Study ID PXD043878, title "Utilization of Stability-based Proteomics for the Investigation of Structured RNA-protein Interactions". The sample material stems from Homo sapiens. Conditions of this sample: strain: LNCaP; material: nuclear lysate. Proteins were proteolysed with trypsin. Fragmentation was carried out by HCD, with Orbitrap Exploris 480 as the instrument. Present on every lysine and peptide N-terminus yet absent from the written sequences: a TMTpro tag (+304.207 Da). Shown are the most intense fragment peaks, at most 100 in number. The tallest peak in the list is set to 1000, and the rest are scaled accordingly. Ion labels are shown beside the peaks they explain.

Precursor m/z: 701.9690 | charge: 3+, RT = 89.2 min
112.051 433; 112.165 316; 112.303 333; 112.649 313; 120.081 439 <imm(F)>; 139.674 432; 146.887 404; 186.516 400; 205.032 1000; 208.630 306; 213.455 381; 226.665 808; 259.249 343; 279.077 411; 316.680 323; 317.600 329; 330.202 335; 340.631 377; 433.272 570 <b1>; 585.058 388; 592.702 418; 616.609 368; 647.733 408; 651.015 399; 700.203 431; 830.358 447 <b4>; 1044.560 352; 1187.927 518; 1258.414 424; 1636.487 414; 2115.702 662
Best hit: QM[Oxidation]CM[Oxidation]IMMEMTDFTR
Conf.: less likely, 35%
Not ruled out: QMCM[Oxidation]IMM[Oxidation]EMTDFTR - less likely, 5%
Same sequence; the site is what is uncertain.
Observed mass: 2102.885 Da